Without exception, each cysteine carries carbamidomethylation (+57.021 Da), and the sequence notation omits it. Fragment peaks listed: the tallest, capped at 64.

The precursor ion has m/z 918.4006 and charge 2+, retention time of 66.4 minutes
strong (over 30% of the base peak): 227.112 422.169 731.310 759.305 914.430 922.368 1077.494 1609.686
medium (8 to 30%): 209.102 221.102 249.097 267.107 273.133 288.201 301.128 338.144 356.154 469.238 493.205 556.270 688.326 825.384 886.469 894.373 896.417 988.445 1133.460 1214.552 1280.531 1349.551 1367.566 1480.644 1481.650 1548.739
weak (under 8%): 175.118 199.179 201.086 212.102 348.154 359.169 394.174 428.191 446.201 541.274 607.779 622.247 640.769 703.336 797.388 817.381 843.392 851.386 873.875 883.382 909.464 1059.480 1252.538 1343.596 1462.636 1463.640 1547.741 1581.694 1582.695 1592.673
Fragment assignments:
ion	m/z
y2	227.112
y3	356.154
y4	469.238
y5	556.270
y6	703.336
y7	817.381
y8	914.430
y9	1077.494
y10	1214.552
y10++	607.779
y11	1343.596
b3	422.169
b4	493.205
b5	622.247
b6	759.305
b7	922.368
b9	1133.460
b10	1280.531
b10++	640.769
b11	1367.566
b12	1480.644
b13	1609.686
b14++	873.875
y2-H2O	209.102
y3-H2O	338.144
y8-H2O	896.417
y9-H2O	1059.480
b11-H2O	1349.551
b12-H2O	1462.636
b13-NH3	1592.673
a3	394.174
a6	731.310
a7	894.373
a10	1252.538
a13	1581.694
internal AE	201.086
internal PN	212.102
internal EH-H2O	249.097
internal EH	267.107
internal HY-CO	273.133
internal HY	301.128
internal FAE	348.154
internal PNF	359.169
internal PNFS	446.201
internal PNFSLE	688.326
b12-H2O M+1	1463.640
b12 M+1	1481.650
a13 M+1	1582.695
Proposed sequence: [-17.0265]-QYFAEHYPNFSLEHA [99%]
Modified residues: cyclisation to pyroglutamate on the N-terminus
Matched intensity: 87%
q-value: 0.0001

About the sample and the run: The peptides come from proteins digested with trypsin. Acquisition: HCD on Orbitrap Fusion Lumos.